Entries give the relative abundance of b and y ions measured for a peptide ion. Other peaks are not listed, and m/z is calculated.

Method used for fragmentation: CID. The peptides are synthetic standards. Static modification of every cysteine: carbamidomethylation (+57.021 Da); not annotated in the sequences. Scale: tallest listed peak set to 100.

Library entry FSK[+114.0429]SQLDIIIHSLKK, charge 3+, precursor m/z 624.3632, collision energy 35
235.108		6.0 <b2>
238.166		1.0 <y4 2+>
275.208		3.0 <y2>
306.695		3.0 <y5 2+>
363.237		9.0 <y6 2+>
388.292		4.0 <y3>
403.214		2.0 <b6 2+>
419.779		9.0 <y7 2+>
460.727		4.0 <b7 2+>
475.324		21.0 <y4>
476.321		17.0 <y8 2+>
477.246		21.0 <b3>
517.269		5.0 <b8 2+>
533.835		9.0 <y9 2+>
564.278		7.0 <b4>
573.811		7.0 <b9 2+>
590.377		13.0 <y10 2+>
612.383		56.0 <y5>
692.336		6.0 <b5>
697.922		100.0 <y12 2+>
698.883		16.0 <b11 2+>
725.467		24.0 <y6>
742.399		6.0 <b12 2+>
798.941		23.0 <b13 2+>
805.420		7.0 <b6>
818.991		27.0 <y13 2+>
838.551		15.0 <y7>
862.988		30.0 <b14 2+>
920.447		16.0 <b7>
951.635		2.0 <y8>
1033.531		7.0 <b8>
1066.662		3.0 <y9>
1146.615		3.0 <b9>
1179.746		3.0 <y10>
1259.699		2.0 <b10>

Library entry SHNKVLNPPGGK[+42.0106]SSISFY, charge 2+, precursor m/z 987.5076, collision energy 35
339.141		1.0 <b3>
467.236		4.0 <b4>
494.272		1.0 <b9 2+>
566.305		6.0 <b5>
679.389		11.0 <b6>
679.862		3.0 <b13 2+>
703.330		1.0 <y6>
723.378		2.0 <b14 2+>
754.393		2.0 <y14 2+>
779.920		13.0 <b15 2+>
793.432		71.0 <b7>
823.436		9.0 <b16 2+>
873.435		2.0 <y7>
875.462		1.0 <y16 2+>
890.484		6.0 <b8>
896.971		20.0 <b17 2+>
930.457		2.0 <y8>
943.992		3.0 <y17 2+>
1044.558		1.0 <b10>
1084.531		7.0 <y10>
1181.584		100.0 <y11>
1271.686		3.0 <b12>
1295.627		13.0 <y12>
1358.718		2.0 <b13>
1408.711		2.0 <y13>
1445.750		1.0 <b14>
1507.779		1.0 <y14>
1558.834		1.0 <b15>
1635.874		1.0 <y15>
1749.917		2.0 <y16>

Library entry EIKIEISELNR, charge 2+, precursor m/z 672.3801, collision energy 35
243.134		4.0 <b2>
366.206		2.0 <y6 2+>
371.229		10.0 <b3>
402.246		29.0 <y3>
407.239		1.0 <b7 2+>
471.761		2.0 <b8 2+>
484.313		2.0 <b4>
487.269		13.0 <y8 2+>
528.303		3.0 <b9 2+>
531.289		1.0 <y4>
551.317		15.0 <y9 2+>
585.324		14.0 <b10 2+>
607.859		3.0 <y10 2+>
613.356		20.0 <b5>
618.321		2.0 <y5>
726.440		1.0 <b6>
731.405		100.0 <y6>
813.472		1.0 <b7>
860.447		1.0 <y7>
942.514		1.0 <b8>
973.531		62.0 <y8>
1101.626		11.0 <y9>
1169.641		16.0 <b10>

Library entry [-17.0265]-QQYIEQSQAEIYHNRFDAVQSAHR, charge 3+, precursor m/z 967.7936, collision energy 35
403.161		28.0 <b3>
470.247		2.0 <y4>
516.245		11.0 <b4>
593.807		4.0 <y10 2+>
598.306		3.0 <y5>
645.288		6.0 <b5>
650.829		10.0 <y11 2+>
697.374		3.0 <y6>
719.358		18.0 <y12 2+>
768.411		28.0 <y7>
773.346		2.0 <b6>
800.890		57.0 <y13 2+>
857.432		17.0 <y14 2+>
858.387		21.0 <b14 2+>
860.378		6.0 <b7>
883.438		4.0 <y8>
921.953		28.0 <y15 2+>
936.437		6.0 <b15 2+>
957.472		16.0 <y16 2+>
988.437		1.0 <b8>
1021.501		23.0 <y17 2+>
1030.506		4.0 <y9>
1059.474		12.0 <b9>
1065.017		91.0 <y18 2+>
1067.485		23.0 <b17 2+>
1103.003		3.0 <b18 2+>
1129.047		53.0 <y19 2+>
1152.538		4.0 <b19 2+>
1186.608		3.0 <y10>
1188.517		2.0 <b10>
1193.568		100.0 <y20 2+>
1216.567		3.0 <b20 2+>
1250.110		13.0 <y21 2+>
1295.601		1.0 <b22 2+>
1331.641		4.0 <y22 2+>
1364.131		8.0 <b23 2+>
1601.723		2.0 <b13>